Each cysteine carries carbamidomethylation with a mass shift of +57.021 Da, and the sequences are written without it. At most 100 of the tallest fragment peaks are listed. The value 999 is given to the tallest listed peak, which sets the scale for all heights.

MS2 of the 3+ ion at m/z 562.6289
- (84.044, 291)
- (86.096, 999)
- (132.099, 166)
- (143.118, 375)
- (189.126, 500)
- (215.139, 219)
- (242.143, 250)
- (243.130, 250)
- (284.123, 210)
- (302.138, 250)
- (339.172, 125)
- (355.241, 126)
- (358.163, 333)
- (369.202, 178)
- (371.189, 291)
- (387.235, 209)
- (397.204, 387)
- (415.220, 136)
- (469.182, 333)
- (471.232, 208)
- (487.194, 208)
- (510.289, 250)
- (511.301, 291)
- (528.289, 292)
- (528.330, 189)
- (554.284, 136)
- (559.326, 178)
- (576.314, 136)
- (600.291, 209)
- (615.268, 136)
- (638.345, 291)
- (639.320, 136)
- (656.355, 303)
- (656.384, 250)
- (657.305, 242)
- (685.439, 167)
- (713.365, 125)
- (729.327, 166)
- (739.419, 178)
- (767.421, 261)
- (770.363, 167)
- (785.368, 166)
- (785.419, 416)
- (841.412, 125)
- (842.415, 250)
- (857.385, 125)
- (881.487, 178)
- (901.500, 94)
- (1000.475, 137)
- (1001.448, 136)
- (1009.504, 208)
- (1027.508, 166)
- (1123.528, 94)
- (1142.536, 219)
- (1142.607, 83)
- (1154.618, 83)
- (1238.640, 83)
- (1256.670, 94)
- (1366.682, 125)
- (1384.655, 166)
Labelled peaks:
  189.126 y2
  901.500 y8
  302.138 b3
  415.220 b4
  656.355 b6
  785.419 b7
  1142.536 b10
  284.123 b3-H2O
  397.204 b4-H2O
  510.289 b5-H2O
  638.345 b6-H2O
  881.487 b8-NH3
  1009.504 b9-H2O
  1238.640 b11-NH3
  1366.682 b12-H2O
  355.241 int LLQ
  358.163 int LED
  86.096 imm. L/I
First choice: ETALLQELEDLELGI
Confidence in the match: 90%
Modified residues: none
Calculated mass: 1684.8771 Da
Mass error: -7.2 ppm
Cleavages seen: 6 of 14
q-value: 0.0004
Source protein: Eukaryotic translation initiation factor 2A (EIF2A, Q9BY44)
Measured neutral mass: 1684.865 Da
Order not fixed by the main ion series: E1-A3, L5-Q6, L8-D10, L11-L13, G14-I15

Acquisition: Organism: Homo sapiens. For digestion, trypsin was used. Source instrument: TripleTOF 5600.